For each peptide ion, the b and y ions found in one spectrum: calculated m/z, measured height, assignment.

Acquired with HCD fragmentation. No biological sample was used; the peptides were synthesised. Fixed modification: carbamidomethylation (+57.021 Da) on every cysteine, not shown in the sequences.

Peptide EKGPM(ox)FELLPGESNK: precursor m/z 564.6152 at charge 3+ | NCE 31
147.113;2 y1
261.156;3 y2
316.156;74 y6²⁺
348.188;6 y3
372.698;3 y7²⁺
418.186;4 b7²⁺
474.728;4 b8²⁺
477.230;4 y4
534.252;14 y5
559.254;1 b5
631.305;100 y6
706.323;2 b6
744.389;5 y7
835.365;6 b7
857.473;3 y8
948.450;13 b8
1061.534;3 b9

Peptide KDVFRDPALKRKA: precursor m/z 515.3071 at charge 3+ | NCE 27
218.150;1 y2
244.129;3 b2
308.219;2 y5²⁺
381.201;13 b6²⁺
392.264;100 y7²⁺
465.246;3 b8²⁺
502.346;2 y4
521.788;1 b9²⁺
601.362;5 y10²⁺
615.430;4 y5
650.896;13 y11²⁺
663.886;2 b11²⁺
686.467;1 y6
708.410;39 y12²⁺
761.394;33 b6
783.520;8 y7

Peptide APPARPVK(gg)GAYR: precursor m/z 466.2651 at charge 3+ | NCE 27
169.097;6 b2
466.241;1 y4
566.323;3 y9²⁺
614.849;100 y10²⁺
663.375;3 y11²⁺